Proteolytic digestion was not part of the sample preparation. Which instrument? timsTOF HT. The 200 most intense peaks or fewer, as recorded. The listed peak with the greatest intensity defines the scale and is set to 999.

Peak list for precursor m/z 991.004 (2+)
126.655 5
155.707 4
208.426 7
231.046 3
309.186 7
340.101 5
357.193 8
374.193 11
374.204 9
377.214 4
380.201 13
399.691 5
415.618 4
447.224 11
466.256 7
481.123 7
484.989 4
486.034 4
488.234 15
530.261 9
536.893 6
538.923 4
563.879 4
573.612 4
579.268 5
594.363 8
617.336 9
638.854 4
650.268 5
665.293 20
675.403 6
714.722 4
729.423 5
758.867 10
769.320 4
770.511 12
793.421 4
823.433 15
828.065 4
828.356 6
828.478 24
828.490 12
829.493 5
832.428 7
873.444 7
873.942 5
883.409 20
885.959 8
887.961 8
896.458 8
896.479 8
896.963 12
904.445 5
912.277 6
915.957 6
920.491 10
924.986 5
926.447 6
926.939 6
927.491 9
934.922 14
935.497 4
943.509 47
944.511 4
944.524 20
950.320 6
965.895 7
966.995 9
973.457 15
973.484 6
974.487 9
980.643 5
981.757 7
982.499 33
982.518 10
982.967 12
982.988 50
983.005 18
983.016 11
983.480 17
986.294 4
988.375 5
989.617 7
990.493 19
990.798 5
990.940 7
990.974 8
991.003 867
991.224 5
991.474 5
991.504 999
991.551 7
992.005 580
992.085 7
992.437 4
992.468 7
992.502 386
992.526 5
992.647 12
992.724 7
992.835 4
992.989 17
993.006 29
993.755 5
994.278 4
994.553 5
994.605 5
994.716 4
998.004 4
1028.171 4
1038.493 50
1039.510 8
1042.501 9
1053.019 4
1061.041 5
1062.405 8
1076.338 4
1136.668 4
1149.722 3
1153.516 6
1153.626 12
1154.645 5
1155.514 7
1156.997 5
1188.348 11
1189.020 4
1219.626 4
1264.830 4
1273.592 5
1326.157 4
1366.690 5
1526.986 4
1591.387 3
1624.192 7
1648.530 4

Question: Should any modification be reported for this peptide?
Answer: None.

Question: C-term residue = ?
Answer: Asparagine [N].

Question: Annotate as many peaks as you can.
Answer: b_3 374.193 | int HNK 380.201 | y_4 447.224 | b_4 488.234 | y_6 665.293 | b_6 729.423 | b_14-NH3^2 823.433 | y_7 828.356 | b_7 828.478 | b_15-NH3^2 887.961 | b_15^2 896.458 | b_15^2 isotope 896.963 | b_16-H2O^2 915.957 | b_16^2 924.986 | b_8 943.509 | b_8 isotope 944.511 | parent-NH3^2 982.499 | parent^2 991.003 | parent^2 isotope 991.504 | parent^2 2nd isotope 992.005 | y_9 1038.493 | y_10 1153.516 | b_10 1153.626

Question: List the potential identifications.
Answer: {"HVHNKLVDPLYSMKEGN": 0.99}

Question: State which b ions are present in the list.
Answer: b3, b4, b6, b7, b8, b10, b15 and b16.

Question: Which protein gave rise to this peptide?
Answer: Glucosamine-6-phosphate deaminase 2 (Gnpda2, Q9CRC9), residues 260 to 276.

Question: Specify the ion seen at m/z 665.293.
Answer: m/z 665.293: y_6, the last 6 residues (SMKEGN), charge 1+.

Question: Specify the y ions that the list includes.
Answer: y4, y6, y7, y9 and y10.